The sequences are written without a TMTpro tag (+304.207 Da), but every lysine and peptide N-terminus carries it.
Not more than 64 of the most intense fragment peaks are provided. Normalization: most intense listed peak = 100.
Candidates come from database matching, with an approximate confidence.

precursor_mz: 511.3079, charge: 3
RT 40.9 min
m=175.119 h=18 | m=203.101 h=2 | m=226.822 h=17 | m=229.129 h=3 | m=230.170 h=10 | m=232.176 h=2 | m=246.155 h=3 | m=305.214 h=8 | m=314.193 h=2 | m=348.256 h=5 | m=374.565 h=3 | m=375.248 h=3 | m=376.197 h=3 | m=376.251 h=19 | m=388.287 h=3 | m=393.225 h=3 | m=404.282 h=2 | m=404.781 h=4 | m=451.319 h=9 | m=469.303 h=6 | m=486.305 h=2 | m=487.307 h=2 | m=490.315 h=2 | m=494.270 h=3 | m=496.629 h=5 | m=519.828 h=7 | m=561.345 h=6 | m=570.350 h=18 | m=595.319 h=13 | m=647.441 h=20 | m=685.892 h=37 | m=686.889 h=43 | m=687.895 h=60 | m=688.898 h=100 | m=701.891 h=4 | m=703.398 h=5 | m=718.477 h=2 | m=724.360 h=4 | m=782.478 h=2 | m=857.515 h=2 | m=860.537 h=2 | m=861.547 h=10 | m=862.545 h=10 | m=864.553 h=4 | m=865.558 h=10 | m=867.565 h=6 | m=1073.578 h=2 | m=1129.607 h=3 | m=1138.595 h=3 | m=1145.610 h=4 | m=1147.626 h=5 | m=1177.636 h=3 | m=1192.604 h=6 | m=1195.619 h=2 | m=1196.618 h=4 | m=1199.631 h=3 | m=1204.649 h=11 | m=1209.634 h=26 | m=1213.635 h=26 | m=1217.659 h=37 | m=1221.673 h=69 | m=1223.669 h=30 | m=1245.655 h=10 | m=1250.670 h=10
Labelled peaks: 175.12: y1 +R, 246.16: y2 +A, 393.23: y3 +F, 494.27: y4 +T, 595.32: y5 +T, 724.36: y6 +E, 376.25: b1 +A, 404.78: b2^2+ +K, 469.30: b3^2+ +E, 519.83: b4^2+ +T, 570.35: b5^2+ +T, 229.13: y2-17, 376.20: y3-17, 561.35: b5-18^2+, 348.26: a1, 305.21: tag ion
Best hit: AKETTFAR (confidence 99%)
Mods: only the fixed ones; Calculated mass: 1530.9015 Da; Explained intensity: 16%; Measured neutral mass: 1530.902 Da

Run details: Enzyme: trypsin. Acquired on Orbitrap Fusion Lumos.